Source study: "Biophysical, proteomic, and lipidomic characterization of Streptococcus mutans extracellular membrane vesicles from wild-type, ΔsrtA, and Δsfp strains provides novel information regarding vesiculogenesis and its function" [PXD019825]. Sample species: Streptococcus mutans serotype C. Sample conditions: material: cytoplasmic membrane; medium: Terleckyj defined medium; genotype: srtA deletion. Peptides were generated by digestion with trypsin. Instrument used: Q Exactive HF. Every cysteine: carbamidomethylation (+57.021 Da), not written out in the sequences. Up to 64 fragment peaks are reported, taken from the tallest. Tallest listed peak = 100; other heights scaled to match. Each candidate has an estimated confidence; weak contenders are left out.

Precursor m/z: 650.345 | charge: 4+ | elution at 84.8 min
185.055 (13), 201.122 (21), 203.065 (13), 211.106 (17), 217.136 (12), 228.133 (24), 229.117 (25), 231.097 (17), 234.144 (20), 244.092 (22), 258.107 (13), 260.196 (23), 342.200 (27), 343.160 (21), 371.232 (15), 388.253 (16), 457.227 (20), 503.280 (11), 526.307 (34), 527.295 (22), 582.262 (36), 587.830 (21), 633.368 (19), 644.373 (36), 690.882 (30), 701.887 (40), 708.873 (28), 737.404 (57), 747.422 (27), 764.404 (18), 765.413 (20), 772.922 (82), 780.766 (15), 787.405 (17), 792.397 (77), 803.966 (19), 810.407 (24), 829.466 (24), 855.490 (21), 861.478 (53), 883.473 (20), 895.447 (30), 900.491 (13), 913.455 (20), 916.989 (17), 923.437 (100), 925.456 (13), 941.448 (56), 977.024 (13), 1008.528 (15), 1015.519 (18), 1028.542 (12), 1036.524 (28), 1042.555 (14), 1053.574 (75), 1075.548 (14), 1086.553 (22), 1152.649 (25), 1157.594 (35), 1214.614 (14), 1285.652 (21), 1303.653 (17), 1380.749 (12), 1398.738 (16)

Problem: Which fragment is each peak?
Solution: 260.196 y2, 388.253 y3, 503.280 y4, 855.490 y8, 587.830 y10++, 644.373 y11++, 701.887 y12++, 737.404 y13++, 772.922 y14++, 829.466 y15++, 780.766 y21+++, 810.407 b7, 941.448 b8, 371.232 y3-NH3, 764.404 y14-NH3++, 582.262 b5-H2O, 792.397 b7-H2O, 923.437 b8-H2O, 1036.524 b9-H2O, 231.097 a2, 913.455 a8, 201.122 DI-CO internal, 229.117 DI internal, 244.092 EN internal, 258.107 AAD internal, 526.307 PLMIA internal

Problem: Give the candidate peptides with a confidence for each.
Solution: EENARPLMIAADIYRPAAIDQLK, firm, 99%

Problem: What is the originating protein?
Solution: Signal recognition particle protein (ffh, Q54431), residues 128 to 150.

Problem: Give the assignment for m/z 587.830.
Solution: m/z 587.830 is assigned as y10++, that is, the last 10 residues (YRPAAIDQLK), charge 2+.

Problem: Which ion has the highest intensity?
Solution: At m/z 923.437: b8-H2O, corresponding to the first 8 residues (EENARPLM), charge 1+ after loss of water.